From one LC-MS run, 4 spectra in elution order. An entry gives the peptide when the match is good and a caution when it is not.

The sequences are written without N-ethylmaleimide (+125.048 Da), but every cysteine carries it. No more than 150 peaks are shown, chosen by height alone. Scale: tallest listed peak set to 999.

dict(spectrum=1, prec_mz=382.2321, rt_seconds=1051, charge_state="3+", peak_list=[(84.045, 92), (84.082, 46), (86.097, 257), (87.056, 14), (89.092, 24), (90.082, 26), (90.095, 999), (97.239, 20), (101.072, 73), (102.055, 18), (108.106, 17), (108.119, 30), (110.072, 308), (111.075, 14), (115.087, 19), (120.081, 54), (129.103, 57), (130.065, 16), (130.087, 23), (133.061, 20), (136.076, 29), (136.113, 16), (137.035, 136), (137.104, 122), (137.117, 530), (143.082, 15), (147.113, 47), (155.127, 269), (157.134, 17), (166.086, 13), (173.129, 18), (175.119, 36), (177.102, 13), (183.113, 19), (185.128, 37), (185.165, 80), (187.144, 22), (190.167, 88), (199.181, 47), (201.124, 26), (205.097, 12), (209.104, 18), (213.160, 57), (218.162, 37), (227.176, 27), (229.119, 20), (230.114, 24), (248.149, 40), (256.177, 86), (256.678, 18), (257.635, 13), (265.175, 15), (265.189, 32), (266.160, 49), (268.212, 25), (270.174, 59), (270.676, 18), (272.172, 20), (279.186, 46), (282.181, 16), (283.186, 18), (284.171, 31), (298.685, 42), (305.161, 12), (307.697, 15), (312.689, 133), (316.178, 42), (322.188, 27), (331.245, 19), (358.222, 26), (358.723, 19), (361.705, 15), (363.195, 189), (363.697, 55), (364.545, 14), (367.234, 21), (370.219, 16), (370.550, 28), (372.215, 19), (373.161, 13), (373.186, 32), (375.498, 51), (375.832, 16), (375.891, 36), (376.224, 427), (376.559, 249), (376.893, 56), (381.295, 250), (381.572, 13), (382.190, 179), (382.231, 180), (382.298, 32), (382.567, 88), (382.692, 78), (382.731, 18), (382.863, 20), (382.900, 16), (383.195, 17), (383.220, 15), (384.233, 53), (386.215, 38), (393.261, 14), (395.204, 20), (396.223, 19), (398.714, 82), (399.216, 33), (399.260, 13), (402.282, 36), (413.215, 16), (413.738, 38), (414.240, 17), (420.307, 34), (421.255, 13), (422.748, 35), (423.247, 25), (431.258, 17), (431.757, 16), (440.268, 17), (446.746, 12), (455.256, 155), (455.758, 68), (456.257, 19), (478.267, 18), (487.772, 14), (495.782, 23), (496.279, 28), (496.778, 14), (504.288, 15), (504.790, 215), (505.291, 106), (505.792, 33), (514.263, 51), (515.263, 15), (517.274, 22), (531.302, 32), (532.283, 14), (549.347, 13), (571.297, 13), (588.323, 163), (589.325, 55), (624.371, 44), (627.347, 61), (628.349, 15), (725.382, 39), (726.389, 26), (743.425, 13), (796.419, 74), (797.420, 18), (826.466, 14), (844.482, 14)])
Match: K[Label:13C(6)15N(2)]VLAHGFTQK[Label:13C(6)15N(2)]
Certainty: 0.99
Alternative assignments: none
Bonds covered: 9 of 9; Protein's organism: Drosophila melanogaster; Observed mass: 1143.674 Da
Matched peaks: 155.127 [y1], 283.186 [y2], 384.233 [y3], 531.302 [y4], 588.323 [y5], 725.382 [y6], 363.195 [y6++], 796.419 [y7], 398.714 [y7++], 455.256 [y8++], 504.790 [y9++], 420.307 [b4], 279.186 [b5++], 307.697 [b6++], 495.782 [b9++], 137.117 [y1-H2O], 265.175 [y2-H2O], 266.160 [y2-NH3], 571.297 [y5-NH3], 446.746 [y8-NH3++], 496.279 [y9-NH3++], 422.748 [b8-H2O++], 376.224 [precursor-H2O+++], 382.231 [precursor+++], 322.188 [LAH internal], 421.255 [VLAH internal], 84.045 [immonium Q-NH3], 86.097 [immonium L/I], 101.072 [immonium Q], 110.072 [immonium H], 120.081 [immonium F], 111.075 [immonium H M+1], 363.697 [y6++ M+1], 376.559 [precursor-H2O+++ M+1], 376.893 [precursor-H2O+++ M+2], 382.567 [precursor+++ M+1], 399.216 [y7++ M+1], 423.247 [b8-H2O++ M+1], 455.758 [y8++ M+1], 456.257 [y8++ M+2], 496.778 [y9-NH3++ M+1], 505.291 [y9++ M+1], 505.792 [y9++ M+2], 589.325 [y5 M+1], 726.389 [y6 M+1], 797.420 [y7 M+1]

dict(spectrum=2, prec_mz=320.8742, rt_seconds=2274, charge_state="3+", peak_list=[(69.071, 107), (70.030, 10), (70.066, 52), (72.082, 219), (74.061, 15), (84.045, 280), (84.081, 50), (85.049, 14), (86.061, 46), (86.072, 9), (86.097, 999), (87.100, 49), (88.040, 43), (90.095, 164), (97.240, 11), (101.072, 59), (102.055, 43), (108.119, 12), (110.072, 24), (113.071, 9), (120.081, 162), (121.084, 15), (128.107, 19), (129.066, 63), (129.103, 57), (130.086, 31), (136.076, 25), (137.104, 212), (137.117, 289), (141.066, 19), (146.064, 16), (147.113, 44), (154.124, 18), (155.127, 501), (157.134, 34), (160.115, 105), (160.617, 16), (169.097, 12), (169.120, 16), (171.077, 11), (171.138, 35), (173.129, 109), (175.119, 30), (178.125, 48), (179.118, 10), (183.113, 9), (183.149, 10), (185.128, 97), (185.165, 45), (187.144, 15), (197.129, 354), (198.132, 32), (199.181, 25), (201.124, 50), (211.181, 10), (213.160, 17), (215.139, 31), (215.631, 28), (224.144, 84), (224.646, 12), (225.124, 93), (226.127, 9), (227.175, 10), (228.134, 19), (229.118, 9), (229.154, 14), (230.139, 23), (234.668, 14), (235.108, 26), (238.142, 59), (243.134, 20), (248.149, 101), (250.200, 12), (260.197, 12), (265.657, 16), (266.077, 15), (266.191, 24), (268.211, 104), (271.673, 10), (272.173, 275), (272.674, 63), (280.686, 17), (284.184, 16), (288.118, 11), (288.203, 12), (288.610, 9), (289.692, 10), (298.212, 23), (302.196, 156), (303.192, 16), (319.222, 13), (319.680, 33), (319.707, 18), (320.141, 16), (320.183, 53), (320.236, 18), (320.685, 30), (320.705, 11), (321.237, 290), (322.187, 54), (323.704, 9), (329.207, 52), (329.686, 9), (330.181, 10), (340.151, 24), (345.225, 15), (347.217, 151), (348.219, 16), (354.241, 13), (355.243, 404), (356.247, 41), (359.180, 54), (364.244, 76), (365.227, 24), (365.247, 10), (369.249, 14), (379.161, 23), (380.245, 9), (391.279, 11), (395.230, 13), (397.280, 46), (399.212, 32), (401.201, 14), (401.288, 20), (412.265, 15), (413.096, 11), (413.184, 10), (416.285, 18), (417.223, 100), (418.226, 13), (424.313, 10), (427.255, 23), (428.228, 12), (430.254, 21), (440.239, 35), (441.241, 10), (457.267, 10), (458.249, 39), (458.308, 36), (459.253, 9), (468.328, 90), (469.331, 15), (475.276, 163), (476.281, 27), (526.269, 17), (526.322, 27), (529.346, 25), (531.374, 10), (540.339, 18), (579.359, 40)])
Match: EK[Label:13C(6)15N(2)]VQISLK[Label:13C(6)15N(2)]
Certainty: 0.99
Alternative assignments: none
Bonds covered: 6 of 7; Protein's organism: Drosophila melanogaster; Observed mass: 959.601 Da
Matched peaks: 155.127 [y1], 268.211 [y2], 355.243 [y3], 178.125 [y3++], 468.328 [y4], 234.668 [y4++], 416.285 [y7++], 365.227 [b3], 137.117 [y1-H2O], 250.200 [y2-H2O], 169.120 [y3-H2O++], 579.359 [y5-NH3], 289.692 [y5-H2O++], 248.149 [b2-H2O], 347.217 [b3-H2O], 475.276 [b4-H2O], 238.142 [b4-H2O++], 395.230 [b7-NH3++], 102.055 [a1], 173.129 [IS-CO internal], 183.113 [IS-H2O internal], 201.124 [IS internal], 228.134 [VQ internal], 364.244 [K[Label:13C(6)15N(2)]VQ internal], 72.082 [immonium V], 84.045 [immonium E-H2O], 86.097 [immonium L/I], 101.072 [immonium Q], 85.049 [immonium E-H2O M+1], 87.100 [immonium L/I M+1], 348.219 [b3-H2O M+1], 356.247 [y3 M+1], 365.247 [K[Label:13C(6)15N(2)]VQ internal M+1], 469.331 [y4 M+1], 476.281 [b4-H2O M+1]

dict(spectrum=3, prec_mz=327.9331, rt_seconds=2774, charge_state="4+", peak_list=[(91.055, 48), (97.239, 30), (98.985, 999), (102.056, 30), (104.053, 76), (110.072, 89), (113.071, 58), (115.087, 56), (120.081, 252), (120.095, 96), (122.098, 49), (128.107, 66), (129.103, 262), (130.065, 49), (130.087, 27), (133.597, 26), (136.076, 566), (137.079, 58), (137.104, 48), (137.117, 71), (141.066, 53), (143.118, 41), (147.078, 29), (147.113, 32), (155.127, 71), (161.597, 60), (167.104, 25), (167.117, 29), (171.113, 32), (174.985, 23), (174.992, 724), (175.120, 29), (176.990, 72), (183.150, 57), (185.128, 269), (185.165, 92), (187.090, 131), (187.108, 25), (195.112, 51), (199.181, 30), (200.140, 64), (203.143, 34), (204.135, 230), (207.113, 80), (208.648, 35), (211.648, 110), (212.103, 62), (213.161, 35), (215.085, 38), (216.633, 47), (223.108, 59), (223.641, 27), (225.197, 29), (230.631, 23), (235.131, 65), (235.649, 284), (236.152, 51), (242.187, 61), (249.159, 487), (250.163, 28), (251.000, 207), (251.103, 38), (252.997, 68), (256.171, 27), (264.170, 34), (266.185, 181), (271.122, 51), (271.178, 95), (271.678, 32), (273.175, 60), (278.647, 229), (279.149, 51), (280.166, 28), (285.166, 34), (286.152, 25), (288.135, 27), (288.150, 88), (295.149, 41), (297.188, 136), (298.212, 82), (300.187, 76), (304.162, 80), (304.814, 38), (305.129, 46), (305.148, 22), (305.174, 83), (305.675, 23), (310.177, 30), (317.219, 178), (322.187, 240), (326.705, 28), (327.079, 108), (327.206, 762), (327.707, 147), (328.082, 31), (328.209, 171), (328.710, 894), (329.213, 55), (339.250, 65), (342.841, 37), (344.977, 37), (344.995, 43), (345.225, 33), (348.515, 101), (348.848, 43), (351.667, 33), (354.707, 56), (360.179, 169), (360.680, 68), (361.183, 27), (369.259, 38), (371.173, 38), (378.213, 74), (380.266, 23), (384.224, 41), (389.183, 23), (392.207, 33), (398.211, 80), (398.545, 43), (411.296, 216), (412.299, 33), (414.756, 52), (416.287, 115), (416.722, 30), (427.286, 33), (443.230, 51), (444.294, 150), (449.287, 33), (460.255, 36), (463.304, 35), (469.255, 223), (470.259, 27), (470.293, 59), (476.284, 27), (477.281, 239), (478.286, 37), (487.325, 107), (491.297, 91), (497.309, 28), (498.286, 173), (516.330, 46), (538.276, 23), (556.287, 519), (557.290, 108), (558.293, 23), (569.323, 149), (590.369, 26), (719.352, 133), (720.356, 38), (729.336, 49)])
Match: VR[Label:13C(6)15N(4)]PNLYSFHR[Label:13C(6)15N(4)]
Certainty: 0.99
Alternative assignments: none
Bonds covered: 7 of 9; Protein's organism: Drosophila melanogaster; Observed mass: 1307.703 Da
Matched peaks: 185.128 [y1], 322.187 [y2], 161.597 [y2++], 469.255 [y3], 235.131 [y3++], 556.287 [y4], 278.647 [y4++], 719.352 [y5], 360.179 [y5++], 416.722 [y6++], 348.515 [y8+++], 266.185 [b2], 133.597 [b2++], 477.281 [b4], 590.369 [b5], 167.117 [y1-H2O], 538.276 [y4-H2O], 351.667 [y5-NH3++], 249.159 [b2-NH3], 345.225 [b3-H2O], 460.255 [b4-NH3], 230.631 [b4-NH3++], 449.287 [a4], 378.213 [R[Label:13C(6)15N(4)]PN internal], 491.297 [R[Label:13C(6)15N(4)]PNL internal], 110.072 [immonium H], 120.081 [immonium F], 136.076 [immonium Y], 137.079 [immonium Y M+1], 250.163 [b2-NH3 M+1], 279.149 [y4++ M+1], 348.848 [y8+++ M+1], 360.680 [y5++ M+1], 361.183 [y5++ M+2], 470.259 [y3 M+1], 478.286 [b4 M+1], 557.290 [y4 M+1], 558.293 [y4 M+2], 720.356 [y5 M+1]

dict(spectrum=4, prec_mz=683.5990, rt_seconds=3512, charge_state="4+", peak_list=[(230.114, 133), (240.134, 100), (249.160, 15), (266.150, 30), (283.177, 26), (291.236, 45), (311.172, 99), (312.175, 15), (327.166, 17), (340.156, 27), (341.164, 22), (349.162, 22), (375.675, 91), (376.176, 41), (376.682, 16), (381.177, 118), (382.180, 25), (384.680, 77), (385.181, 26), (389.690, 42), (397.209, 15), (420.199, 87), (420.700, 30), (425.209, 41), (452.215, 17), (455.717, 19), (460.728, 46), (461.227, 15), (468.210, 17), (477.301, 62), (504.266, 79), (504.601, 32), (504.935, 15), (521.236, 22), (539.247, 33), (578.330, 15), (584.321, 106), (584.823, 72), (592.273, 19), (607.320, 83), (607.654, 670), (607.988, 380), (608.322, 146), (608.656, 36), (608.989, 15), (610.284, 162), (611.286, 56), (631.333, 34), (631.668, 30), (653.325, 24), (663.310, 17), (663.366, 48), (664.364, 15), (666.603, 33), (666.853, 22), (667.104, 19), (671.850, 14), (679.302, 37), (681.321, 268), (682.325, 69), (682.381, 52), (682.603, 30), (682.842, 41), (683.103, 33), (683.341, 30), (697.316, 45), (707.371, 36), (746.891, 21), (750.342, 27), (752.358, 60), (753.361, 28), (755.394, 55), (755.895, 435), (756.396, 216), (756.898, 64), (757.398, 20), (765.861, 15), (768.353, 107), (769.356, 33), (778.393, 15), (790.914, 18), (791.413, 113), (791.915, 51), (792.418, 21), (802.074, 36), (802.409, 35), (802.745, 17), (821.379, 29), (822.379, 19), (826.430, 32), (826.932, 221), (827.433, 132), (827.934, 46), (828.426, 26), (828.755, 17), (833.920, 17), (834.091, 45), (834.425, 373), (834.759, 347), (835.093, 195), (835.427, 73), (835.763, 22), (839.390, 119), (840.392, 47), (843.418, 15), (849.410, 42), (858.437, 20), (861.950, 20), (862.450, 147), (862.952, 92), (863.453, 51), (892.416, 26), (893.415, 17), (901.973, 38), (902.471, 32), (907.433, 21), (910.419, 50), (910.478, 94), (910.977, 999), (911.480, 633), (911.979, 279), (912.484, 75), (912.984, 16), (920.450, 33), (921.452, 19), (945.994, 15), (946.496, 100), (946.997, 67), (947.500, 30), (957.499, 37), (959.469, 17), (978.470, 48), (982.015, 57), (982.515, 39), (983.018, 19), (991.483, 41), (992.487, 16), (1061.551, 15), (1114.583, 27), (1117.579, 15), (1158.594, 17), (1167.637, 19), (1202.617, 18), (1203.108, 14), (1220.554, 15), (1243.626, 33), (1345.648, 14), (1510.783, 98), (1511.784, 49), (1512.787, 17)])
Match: unassigned
Observed mass: 2730.367 Da

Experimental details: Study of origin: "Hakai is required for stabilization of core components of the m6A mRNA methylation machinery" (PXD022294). Sample species: Drosophila melanogaster. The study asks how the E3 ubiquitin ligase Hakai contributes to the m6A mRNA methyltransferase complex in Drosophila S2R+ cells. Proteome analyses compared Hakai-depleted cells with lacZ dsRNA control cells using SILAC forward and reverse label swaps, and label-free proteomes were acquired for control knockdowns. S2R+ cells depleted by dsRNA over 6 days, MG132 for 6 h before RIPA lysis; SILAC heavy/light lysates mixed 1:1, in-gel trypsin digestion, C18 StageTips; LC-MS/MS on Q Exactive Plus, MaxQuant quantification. Sample details: strain: S2R+; material: cells; silac mix: Hakai knockdown (heavy) vs lacZ control knockdown (light), forward. The enzyme used for digestion was trypsin. Run on Q Exactive Plus, fragmented with HCD.